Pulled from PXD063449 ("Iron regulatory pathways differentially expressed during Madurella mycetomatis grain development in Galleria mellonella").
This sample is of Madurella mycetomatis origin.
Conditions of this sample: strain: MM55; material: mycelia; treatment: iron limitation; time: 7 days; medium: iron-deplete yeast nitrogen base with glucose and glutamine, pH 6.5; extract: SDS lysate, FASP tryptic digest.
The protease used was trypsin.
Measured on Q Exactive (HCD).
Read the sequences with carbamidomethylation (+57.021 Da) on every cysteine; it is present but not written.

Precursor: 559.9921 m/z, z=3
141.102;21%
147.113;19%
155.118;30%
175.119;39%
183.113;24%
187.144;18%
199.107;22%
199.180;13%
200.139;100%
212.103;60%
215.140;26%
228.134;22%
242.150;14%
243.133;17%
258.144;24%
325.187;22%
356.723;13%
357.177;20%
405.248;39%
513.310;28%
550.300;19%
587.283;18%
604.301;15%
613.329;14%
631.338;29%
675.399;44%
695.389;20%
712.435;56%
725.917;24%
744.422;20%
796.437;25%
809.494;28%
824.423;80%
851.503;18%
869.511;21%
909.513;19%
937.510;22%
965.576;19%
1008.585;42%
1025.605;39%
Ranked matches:
1. NITPNLPELELIRR [0.85]
Modifications: none
Formula: C74H128N22O22
Theoretical neutral mass: 1676.9574 Da
Protein: Phosphotransferase (MMYC01_204572, A0A175W621)
Protein's organism: Madurella mycetomatis
Observed mass: 1676.954 Da
Matched peaks: [(175.12, "y1"), (1025.61, "y8"), (513.31, "y8²⁺"), (675.40, "y11²⁺"), (725.92, "y12²⁺"), (228.13, "b2"), (1008.59, "y8-NH3"), (200.14, "a2"), (325.19, "int. PNL")]